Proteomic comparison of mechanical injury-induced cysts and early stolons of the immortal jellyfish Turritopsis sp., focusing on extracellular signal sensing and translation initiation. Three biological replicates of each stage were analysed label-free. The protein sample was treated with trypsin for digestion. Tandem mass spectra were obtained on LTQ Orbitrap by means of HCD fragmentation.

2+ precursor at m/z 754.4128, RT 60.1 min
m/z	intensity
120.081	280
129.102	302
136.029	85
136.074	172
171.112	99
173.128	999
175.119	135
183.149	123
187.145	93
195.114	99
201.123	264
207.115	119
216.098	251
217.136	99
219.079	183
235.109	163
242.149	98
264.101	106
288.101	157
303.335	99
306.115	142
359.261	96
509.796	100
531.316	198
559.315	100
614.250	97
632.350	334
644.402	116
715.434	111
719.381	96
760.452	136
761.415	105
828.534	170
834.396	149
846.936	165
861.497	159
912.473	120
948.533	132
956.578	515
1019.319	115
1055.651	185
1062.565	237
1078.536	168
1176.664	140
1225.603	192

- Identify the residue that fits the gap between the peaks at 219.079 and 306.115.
  gap=87.036; residue=serine (S); residue mass=87.032

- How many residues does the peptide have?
  Its length is 15 residues.

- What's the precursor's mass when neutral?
  Taking the proton mass 1.00728 off the m/z and then multiplying by 2 gives 1506.811 Da.

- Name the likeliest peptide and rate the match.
  MSSFVGAIAIGDLVK
Conf.: 0.99

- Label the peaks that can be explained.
  imm F: 120.081
y1-H2O: 129.102
b2: 219.079
internal GAI: 242.149
b3-H2O: 288.101
b3: 306.115
y3: 359.261
y5: 531.316
y6: 644.402
y7: 715.434
y8: 828.534
y10: 956.578
y11: 1055.651

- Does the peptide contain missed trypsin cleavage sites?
  Missed cleavages: none.

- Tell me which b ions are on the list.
  b2 and b3.